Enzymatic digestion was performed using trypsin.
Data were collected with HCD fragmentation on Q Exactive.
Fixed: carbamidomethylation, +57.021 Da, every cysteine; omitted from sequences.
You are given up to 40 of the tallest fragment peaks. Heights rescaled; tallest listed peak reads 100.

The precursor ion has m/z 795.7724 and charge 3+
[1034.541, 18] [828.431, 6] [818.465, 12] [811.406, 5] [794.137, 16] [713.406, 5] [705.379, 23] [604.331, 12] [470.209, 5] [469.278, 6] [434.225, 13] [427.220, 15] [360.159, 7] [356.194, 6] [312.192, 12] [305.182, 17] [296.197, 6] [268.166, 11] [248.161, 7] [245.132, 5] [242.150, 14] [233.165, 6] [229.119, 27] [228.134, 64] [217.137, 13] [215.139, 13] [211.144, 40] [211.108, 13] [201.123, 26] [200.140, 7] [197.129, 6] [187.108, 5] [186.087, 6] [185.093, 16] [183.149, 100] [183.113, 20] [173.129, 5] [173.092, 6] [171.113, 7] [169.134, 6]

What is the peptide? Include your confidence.
LNIQMIDILSPLTDITAVEGTK (0.99)

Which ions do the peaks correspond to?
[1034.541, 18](y10) [828.431, 6](b7) [818.465, 12](y8) [811.406, 5](b7-NH3) [794.137, 16](n/a) [713.406, 5](b6) [705.379, 23](y7) [604.331, 12](y6) [470.209, 5](n/a) [469.278, 6](b4) [434.225, 13](y4) [427.220, 15](PLTD internal) [360.159, 7](MID internal) [356.194, 6](NIQ internal) [312.192, 12](PLT internal) [305.182, 17](y3) [296.197, 6](n/a) [268.166, 11](n/a) [248.161, 7](y2) [245.132, 5](n/a) [242.150, 14](n/a) [233.165, 6](n/a) [229.119, 27](n/a) [228.134, 64](b2) [217.137, 13](n/a) [215.139, 13](n/a) [211.144, 40](n/a) [211.108, 13](b2-NH3) [201.123, 26](n/a) [200.140, 7](a2) [197.129, 6](n/a) [187.108, 5](n/a) [186.087, 6](n/a) [185.093, 16](n/a) [183.149, 100](n/a) [183.113, 20](n/a) [173.129, 5](n/a) [173.092, 6](n/a) [171.113, 7](n/a) [169.134, 6](n/a)

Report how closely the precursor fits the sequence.
m/z calculated: 795.7697. Resulting error: +3.4 ppm.

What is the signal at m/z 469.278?
At m/z 469.278: b4, corresponding to the first 4 residues (LNIQ), charge 1+.

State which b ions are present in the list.
b2, b4, b6 and b7.

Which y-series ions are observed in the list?
y2, y3, y4, y6, y7, y8 and y10.